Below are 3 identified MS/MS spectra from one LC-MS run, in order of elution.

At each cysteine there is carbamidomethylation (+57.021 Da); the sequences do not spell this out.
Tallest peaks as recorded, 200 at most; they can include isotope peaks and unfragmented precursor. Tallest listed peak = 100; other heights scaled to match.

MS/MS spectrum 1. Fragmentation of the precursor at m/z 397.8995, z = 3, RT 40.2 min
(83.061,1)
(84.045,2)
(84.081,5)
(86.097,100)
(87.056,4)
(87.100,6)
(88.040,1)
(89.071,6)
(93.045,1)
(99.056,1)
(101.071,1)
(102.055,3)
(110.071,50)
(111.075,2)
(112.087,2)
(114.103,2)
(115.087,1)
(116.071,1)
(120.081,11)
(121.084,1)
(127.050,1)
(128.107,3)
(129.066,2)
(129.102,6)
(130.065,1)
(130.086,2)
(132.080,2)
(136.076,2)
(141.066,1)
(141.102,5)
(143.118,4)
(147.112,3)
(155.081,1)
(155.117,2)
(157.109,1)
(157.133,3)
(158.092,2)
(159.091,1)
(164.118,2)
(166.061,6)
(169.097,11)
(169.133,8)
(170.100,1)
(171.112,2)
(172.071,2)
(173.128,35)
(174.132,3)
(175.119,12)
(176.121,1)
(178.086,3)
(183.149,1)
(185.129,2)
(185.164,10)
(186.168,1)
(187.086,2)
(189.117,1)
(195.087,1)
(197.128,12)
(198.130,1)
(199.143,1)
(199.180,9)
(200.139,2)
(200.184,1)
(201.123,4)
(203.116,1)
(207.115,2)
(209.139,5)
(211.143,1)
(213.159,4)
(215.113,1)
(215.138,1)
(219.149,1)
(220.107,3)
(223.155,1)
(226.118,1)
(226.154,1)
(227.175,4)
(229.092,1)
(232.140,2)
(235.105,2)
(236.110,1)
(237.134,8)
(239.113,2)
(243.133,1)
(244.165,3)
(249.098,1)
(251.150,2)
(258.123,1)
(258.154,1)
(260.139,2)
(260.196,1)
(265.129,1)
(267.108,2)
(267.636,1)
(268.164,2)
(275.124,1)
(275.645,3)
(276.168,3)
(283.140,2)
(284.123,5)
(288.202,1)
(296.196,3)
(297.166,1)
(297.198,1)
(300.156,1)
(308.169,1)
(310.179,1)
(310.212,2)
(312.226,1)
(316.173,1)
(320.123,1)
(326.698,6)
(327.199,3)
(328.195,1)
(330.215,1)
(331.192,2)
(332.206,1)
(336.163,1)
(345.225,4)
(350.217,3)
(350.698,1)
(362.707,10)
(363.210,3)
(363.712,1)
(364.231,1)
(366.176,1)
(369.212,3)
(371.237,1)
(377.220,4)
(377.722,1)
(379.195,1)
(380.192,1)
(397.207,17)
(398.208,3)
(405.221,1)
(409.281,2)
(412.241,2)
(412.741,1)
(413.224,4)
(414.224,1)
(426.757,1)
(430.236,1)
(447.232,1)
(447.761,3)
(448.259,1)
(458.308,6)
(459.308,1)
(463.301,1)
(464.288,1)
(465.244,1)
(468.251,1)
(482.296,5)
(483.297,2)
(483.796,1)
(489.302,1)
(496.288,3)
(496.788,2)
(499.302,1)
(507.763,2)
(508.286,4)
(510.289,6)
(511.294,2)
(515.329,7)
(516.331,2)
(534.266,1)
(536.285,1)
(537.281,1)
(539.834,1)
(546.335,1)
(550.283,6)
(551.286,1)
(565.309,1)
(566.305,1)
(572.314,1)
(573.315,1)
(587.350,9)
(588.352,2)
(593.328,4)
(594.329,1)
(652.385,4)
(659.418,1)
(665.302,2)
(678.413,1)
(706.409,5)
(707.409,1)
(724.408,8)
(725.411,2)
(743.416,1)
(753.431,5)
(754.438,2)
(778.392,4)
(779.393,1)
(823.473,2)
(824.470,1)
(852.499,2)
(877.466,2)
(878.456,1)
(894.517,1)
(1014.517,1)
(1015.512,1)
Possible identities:
1. SIPAVHEILGR	confident, 99%
Matched intensity: 53%; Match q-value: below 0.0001; Source protein: DUF547 domain-containing protein (PTTT1_LOCUS46932, A0A8J9SVM1)
Peak assignments:
175.119	y1
232.140	y2
345.225	y3
458.308	y4
587.350	y5
724.408	y6
362.707	y6²⁺
823.473	y7
412.241	y7²⁺
894.517	y8
447.761	y8²⁺
496.288	y9²⁺
331.192	y9³⁺
201.123	b2
369.212	b4
157.109	y1-H2O
158.092	y1-NH3
215.113	y2-NH3
328.195	y3-NH3
173.128	a2
141.102	int(PA-CO)
143.118	int(AV-CO)
169.097	int(PA)
171.112	int(AV)
183.149	int(IP-CO)
199.180	int(IL-CO)
209.139	int(VH-CO)
211.143	int(IP)
215.138	int(EI-CO)
227.175	int(IL)
237.134	int(VH)
239.113	int(HE-CO)
243.133	int(EI)
249.098	int(HE-H2O)
267.108	int(HE)
268.164	int(PAV)
308.169	int(AVH)
366.176	int(VHE)
380.192	int(HEI)
405.221	int(PAVH)
534.266	int(PAVHE)
84.045	immonium E-H2O
86.097	immonium L/I
102.055	immonium E
110.071	immonium H
112.087	immonium R-NH3
87.100	immonium L/I 13C
111.075	immonium H 13C
170.100	int(PA) 13C
174.132	a2 13C
176.121	y1 13C
200.184	int(IL-CO) 13C
363.210	y6²⁺ 13C
363.712	y6²⁺ 13C2
412.741	y7²⁺ 13C
448.259	y8²⁺ 13C
459.308	y4 13C
496.788	y9²⁺ 13C
588.352	y5 13C
725.411	y6 13C
824.470	y7 13C
Probable second peptide in the scan: VIVHPVVLLHVLDHHTR, 5+, precursor 397.64. Ions: b2 213.159, y2 276.168, b3 312.226, y3 413.224, b5 546.335, y4 550.283, y6 778.392, y7 877.466, y8 1014.517

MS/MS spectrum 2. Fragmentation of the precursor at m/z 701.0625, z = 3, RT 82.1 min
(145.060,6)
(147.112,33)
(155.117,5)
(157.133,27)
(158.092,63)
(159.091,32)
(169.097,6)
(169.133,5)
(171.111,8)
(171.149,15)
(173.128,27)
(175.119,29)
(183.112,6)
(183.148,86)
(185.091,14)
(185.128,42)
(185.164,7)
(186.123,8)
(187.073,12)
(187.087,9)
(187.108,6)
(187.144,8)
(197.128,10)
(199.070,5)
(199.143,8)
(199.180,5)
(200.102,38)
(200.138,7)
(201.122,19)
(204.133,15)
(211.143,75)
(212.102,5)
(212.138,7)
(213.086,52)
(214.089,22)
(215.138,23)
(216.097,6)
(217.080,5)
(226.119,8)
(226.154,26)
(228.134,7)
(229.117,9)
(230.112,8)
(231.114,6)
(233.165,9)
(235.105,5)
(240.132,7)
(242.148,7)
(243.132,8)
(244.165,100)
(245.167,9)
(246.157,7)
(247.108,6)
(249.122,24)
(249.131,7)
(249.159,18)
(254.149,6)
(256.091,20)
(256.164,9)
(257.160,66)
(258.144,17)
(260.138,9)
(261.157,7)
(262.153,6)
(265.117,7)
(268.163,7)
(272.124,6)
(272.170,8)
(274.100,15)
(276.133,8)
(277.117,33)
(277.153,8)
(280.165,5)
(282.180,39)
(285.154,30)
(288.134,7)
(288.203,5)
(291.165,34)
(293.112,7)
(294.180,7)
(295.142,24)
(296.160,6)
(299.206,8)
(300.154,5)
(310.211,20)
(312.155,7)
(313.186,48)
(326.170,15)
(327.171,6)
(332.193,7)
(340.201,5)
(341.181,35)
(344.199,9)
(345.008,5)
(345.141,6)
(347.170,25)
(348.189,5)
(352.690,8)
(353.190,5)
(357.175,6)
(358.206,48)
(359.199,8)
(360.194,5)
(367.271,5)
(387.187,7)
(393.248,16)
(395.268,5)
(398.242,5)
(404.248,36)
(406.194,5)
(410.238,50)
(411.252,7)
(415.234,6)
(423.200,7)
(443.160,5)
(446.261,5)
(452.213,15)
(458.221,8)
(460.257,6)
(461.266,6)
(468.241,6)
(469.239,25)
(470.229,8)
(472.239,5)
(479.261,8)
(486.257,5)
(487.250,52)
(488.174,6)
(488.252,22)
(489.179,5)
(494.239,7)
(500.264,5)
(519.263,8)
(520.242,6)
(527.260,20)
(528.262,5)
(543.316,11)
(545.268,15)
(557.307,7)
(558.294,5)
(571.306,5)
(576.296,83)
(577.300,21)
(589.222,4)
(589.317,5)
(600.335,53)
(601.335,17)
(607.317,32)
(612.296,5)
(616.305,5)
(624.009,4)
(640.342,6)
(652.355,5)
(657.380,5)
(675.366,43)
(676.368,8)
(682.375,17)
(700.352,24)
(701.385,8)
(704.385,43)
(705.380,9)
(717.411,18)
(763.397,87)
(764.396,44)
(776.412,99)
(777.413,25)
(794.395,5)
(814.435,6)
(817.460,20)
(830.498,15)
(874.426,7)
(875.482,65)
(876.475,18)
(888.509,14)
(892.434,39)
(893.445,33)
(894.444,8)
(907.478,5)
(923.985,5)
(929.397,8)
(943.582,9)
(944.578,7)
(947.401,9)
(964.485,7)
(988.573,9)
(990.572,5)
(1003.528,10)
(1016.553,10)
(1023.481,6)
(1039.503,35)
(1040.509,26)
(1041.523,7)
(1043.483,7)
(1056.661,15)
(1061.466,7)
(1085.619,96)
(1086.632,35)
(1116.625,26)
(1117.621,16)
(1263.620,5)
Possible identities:
1. IAQFFPLAQPLVTVGDLSGK	confident, 99%
Matched intensity: 30%; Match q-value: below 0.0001; Source protein: Protein translocase subunit SecA (secA, B7FNY2)
Peak assignments:
147.112	y1
204.133	y2
291.165	y3
404.248	y4
260.138	y5²⁺
576.296	y6
675.366	y7
776.412	y8
875.482	y9
988.573	y10
1085.619	y11
543.316	y11²⁺
185.128	b2
313.186	b3
460.257	b4
607.317	b5
704.385	b6
817.460	b7
1016.553	b9
186.123	y2-H2O
187.108	y2-NH3
558.294	y6-H2O
296.160	b3-NH3
589.317	b5-H2O
157.133	a2
240.132	int(TVG-H2O)
258.144	int(TVG)
272.124	int(VGD)
282.180	int(PLA)
310.211	int(PLV)
347.170	int(AQF)
410.238	int(PLAQ)
423.200	int(QFF)
494.239	int(AQFF)
577.300	y6 13C
676.368	y7 13C
777.413	y8 13C

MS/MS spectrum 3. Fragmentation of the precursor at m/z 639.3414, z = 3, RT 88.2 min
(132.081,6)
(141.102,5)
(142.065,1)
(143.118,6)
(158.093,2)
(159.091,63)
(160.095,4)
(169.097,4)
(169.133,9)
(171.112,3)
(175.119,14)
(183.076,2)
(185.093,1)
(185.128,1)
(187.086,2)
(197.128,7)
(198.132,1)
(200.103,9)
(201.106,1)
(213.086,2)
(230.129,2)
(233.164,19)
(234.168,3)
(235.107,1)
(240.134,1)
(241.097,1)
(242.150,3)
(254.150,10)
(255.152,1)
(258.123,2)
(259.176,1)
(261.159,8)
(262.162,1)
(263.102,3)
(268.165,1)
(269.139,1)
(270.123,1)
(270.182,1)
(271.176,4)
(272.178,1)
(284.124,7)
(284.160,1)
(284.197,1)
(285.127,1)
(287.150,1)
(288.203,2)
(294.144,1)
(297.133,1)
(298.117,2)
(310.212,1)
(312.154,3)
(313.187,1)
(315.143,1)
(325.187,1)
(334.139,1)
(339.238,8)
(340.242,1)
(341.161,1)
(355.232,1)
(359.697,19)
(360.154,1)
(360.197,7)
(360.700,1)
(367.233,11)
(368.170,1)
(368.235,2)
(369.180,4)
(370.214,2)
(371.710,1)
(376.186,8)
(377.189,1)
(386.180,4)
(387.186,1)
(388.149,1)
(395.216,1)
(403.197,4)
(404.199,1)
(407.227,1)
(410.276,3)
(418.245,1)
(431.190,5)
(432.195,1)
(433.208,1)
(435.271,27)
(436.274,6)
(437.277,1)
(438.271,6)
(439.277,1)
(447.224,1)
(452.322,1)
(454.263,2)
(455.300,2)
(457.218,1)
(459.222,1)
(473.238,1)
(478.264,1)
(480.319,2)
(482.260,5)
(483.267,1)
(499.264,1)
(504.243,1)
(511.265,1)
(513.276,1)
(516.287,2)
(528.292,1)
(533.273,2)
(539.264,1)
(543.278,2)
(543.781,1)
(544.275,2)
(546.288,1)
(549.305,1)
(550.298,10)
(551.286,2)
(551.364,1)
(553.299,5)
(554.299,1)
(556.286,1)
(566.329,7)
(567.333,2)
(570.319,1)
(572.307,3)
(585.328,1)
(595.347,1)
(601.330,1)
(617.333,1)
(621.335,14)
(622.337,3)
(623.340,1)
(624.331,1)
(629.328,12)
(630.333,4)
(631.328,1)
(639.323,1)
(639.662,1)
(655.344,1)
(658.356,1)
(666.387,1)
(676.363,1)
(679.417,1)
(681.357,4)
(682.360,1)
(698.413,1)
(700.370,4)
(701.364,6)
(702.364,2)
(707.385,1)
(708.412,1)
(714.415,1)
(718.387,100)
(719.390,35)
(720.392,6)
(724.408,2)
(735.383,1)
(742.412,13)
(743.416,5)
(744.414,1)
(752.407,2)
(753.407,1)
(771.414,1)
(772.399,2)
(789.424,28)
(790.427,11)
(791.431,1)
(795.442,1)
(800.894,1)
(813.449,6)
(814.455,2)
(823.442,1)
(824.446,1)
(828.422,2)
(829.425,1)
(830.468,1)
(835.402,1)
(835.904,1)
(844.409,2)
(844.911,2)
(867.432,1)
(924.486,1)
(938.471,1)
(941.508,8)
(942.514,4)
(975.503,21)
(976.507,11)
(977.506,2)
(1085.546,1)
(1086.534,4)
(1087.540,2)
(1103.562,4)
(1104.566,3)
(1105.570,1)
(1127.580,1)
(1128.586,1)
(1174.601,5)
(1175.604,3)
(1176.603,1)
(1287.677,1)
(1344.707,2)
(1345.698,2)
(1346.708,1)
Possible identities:
1. IFDPVGLAQWAPADFLR	confident, 99%
Matched intensity: 85%; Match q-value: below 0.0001; Source protein: Fucoxanthin chlorophyll a/c protein, deviant (PHATRDRAFT_48798, B7G8E5)
Peak assignments:
175.119	y1
288.203	y2
435.271	y3
550.298	y4
621.335	y5
718.387	y6
359.697	y6²⁺
789.424	y7
395.216	y7²⁺
975.503	y8
1103.562	y9
1174.601	y10
1287.677	y11
1344.707	y12
828.422	y15²⁺
261.159	b2
376.186	b3
473.238	b4
572.307	b5
629.328	b6
742.412	b7
813.449	b8
941.508	b9
1127.580	b10
158.093	y1-NH3
271.176	y2-NH3
418.245	y3-NH3
533.273	y4-NH3
700.370	y6-H2O
701.364	y6-NH3
771.414	y7-H2O
772.399	y7-NH3
1085.546	y9-H2O
1086.534	y9-NH3
543.278	y9-H2O²⁺
724.408	b7-H2O
795.442	b8-H2O
924.486	b9-NH3
233.164	a2
601.330	a6
714.415	a7
141.102	int(AP-CO)
143.118	int(GL-CO)
169.097	int(AP)
169.133	int(PV-CO)
171.112	int(GL)
185.093	int(DP-CO)
185.128	int(LA)
197.128	int(PV)
200.103	int(AQ)
213.086	int(DP)
230.129	int(WA-CO)
235.107	int(FD-CO)
240.134	int(APA)
242.150	int(GLA)
254.150	int(PVG)
258.123	int(WA)
263.102	int(FD)
270.182	int(VGL)
284.124	int(PAD)
287.150	int(QW-CO)
312.154	int(DPV)
313.187	int(LAQ)
315.143	int(QW)
334.139	int(ADF)
360.154	int(FDP)
367.233	int(PVGL)
386.180	int(AQW)
431.190	int(PADF)
438.271	int(PVGLA)
447.224	int(ADFL)
457.218	int(AQWA)
459.222	int(FDPV)
499.264	int(LAQW)
544.275	int(PADFL)
566.329	int(PVGLAQ)
159.091	immonium W
160.095	immonium W 13C
198.132	int(PV) 13C
201.106	int(AQ) 13C
234.168	a2 13C
255.152	int(PVG) 13C
262.162	b2 13C
272.178	y2-NH3 13C
285.127	int(PAD) 13C
360.197	y6²⁺ 13C
360.700	y6²⁺ 13C2
368.235	int(PVGL) 13C
377.189	b3 13C
387.186	int(AQW) 13C
432.195	int(PADF) 13C
436.274	y3 13C
437.277	y3 13C2
439.277	int(PVGLA) 13C
543.781	y9-H2O²⁺ 13C
567.333	int(PVGLAQ) 13C
622.337	y5 13C
623.340	y5 13C2
630.333	b6 13C
702.364	y6-NH3 13C
719.390	y6 13C
720.392	y6 13C2
743.416	b7 13C
744.414	b7 13C2
790.427	y7 13C
791.431	y7 13C2
814.455	b8 13C
942.514	b9 13C
976.507	y8 13C
977.506	y8 13C2
1087.540	y9-NH3 13C
1104.566	y9 13C
1105.570	y9 13C2
1128.586	b10 13C
1175.604	y10 13C
1176.603	y10 13C2

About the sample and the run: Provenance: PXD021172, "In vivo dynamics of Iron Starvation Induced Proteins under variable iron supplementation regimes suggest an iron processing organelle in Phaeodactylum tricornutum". The biological material was derived from Phaeodactylum tricornutum. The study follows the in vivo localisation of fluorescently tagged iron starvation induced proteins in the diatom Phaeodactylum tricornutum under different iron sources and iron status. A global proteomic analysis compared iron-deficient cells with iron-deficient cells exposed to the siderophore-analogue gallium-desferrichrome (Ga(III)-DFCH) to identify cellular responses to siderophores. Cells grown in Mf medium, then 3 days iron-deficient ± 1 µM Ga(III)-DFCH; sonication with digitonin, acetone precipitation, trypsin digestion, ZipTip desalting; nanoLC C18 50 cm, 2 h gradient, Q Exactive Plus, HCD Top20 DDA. Recorded for this sample: material: cells. Digestion of the proteins employed trypsin. Acquisition was done on Q Exactive Plus.